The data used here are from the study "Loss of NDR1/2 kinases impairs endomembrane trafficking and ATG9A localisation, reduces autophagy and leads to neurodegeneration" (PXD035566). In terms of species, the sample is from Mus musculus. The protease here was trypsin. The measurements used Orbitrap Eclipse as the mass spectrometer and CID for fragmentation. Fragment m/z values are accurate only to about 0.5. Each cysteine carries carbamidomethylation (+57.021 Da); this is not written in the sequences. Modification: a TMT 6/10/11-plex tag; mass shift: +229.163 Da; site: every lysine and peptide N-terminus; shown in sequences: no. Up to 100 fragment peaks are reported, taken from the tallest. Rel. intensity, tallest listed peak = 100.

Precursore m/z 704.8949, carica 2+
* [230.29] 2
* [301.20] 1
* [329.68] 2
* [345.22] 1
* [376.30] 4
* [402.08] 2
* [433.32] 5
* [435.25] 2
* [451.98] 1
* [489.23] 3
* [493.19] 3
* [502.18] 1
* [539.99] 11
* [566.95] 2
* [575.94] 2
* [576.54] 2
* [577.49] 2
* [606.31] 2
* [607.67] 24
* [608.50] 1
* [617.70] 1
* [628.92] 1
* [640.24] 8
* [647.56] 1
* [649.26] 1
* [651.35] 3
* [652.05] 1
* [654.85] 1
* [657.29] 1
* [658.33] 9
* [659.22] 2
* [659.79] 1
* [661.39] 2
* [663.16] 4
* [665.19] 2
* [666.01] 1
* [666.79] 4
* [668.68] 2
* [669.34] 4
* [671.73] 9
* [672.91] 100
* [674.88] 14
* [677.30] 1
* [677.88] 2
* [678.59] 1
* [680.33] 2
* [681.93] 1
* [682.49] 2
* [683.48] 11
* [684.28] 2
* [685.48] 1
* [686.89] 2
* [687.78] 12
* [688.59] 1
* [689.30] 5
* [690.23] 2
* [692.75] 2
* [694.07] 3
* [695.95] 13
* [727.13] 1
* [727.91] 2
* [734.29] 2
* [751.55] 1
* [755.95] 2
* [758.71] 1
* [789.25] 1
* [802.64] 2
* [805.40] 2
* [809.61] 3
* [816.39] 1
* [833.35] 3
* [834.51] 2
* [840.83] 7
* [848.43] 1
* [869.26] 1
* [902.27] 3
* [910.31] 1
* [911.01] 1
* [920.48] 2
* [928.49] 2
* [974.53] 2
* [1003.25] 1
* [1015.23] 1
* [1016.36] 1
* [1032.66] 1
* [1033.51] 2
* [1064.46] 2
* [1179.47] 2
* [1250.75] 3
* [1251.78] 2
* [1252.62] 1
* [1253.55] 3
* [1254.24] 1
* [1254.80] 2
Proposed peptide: DGSMNVSLK
Match probability: 0.90
Lower-ranked matches: none
Modified residues: only the fixed ones; Chemical formula: C54[13C]8H107N13[15N]2O19S; Bonds covered: 4 of 8; Source protein: Intermembrane lipid transfer protein VPS13C (Vps13c, Q8BX70); Position in protein: 1981-1989; Neutral mass: 1407.775 Da
Annotated peaks: 376.30 [y1] | 658.33 [y4-NH3] | 659.22 [y4-NH3 isotope] | 695.95 [parent-H2O 2+] | 734.29 [b5] | 833.35 [b6] | 834.51 [b6 isotope] | 1064.46 [y8]